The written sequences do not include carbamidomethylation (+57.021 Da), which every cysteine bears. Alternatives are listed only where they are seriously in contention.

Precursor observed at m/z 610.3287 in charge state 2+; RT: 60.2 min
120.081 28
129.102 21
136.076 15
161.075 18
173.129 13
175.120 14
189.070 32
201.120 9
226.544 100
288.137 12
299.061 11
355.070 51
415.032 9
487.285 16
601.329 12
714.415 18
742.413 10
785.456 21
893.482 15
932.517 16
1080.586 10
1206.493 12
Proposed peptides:
#1 GMVFAINPTAAK 99%
Monoisotopic mass: 1218.6431 Da; Precursor error: -0.2 ppm; Explained intensity: 44%; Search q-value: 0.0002; Protein match: Phytocyanin domain-containing protein (FOMPIDRAFT_1022156, S8EG36); Precursor neutral mass: 1218.643 Da
Annotated peaks:
ion	m/z
imm(F)	120.081
y1-H2O	129.102
a2	161.075
b2	189.070
y2-NH3	201.120
b3	288.137
y5	487.285
y6	601.329
y7	714.415
y8	785.456
y9	932.517

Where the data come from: Species: Fomitopsis pinicola. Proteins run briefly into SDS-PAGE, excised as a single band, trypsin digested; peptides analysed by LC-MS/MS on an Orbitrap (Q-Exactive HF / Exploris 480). Enzyme used for proteolysis: trypsin. The mass spectrometer used for acquisition was Orbitrap Exploris 480.